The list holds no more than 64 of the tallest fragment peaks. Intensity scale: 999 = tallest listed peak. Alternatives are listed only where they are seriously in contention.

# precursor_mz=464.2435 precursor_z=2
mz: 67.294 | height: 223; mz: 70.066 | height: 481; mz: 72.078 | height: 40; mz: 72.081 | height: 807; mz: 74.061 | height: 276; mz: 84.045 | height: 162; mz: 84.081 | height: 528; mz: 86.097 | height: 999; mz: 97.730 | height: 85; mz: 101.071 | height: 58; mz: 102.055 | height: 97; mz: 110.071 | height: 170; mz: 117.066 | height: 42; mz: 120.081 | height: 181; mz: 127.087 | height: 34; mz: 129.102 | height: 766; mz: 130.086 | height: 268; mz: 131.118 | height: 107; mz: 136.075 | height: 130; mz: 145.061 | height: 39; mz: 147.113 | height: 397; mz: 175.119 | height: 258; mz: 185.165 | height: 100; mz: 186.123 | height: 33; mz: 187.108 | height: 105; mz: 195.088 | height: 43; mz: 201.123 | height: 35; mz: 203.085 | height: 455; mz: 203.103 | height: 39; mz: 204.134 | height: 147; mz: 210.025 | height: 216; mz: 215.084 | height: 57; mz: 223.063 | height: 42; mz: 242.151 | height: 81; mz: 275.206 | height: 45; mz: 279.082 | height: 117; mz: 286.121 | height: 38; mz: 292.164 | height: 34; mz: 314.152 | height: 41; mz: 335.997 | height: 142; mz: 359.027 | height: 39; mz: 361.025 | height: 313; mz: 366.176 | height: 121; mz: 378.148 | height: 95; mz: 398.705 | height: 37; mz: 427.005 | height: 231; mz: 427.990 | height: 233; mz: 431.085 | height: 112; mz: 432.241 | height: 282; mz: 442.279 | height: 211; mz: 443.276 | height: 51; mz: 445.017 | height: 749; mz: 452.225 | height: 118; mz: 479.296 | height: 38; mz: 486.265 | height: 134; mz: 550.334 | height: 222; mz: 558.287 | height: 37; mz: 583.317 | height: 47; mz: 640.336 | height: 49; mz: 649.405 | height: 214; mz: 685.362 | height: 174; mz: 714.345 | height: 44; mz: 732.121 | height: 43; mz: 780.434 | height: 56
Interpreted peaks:
| m/z | ion |
|---|---|
| 72.081 | imm V |
| 84.081 | imm K-NH3 |
| 120.081 | imm F |
| 129.102 | y1-H2O+ |
| 130.086 | y1-NH3+ |
| 147.113 | y1+ |
| 215.084 | b2-CH4SO+ |
| 275.206 | y2+ |
| 279.082 | b2+ |
| 314.152 | b3-CH4SO+ |
| 378.148 | b3+ |
| 432.241 | precursor-CH4SO++ |
| 479.296 | y4+ |
| 550.334 | y5+ |
| 649.405 | y6+ |
| 780.434 | y7+ |
Call: M[+15.9949]MVAGFKK (95%); or MM[+15.9949]VAGFKK (5%)
The peaks do not settle the modification site.
Modified residues: oxidation on M1
Formula: C41H70N10O10S2
Share of listed intensity explained: 36%
Source protein: Heterogeneous nuclear ribonucleoprotein U (HNRNPU, Q00839)
Position in protein: 537-544
Order not fixed by the main ion series: G5-F6

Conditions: In terms of species, the sample is from Homo sapiens. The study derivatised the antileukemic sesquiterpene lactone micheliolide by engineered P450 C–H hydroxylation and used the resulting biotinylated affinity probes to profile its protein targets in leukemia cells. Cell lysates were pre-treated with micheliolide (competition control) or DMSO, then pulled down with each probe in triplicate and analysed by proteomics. Sample conditions: strain: M9-ENL1; material: cell lysate; extract: neutravidin pull-down with biotinylated micheliolide probe. The sample was digested using trypsin. For these measurements the instrument was Q Exactive Plus and fragmentation was done by HCD.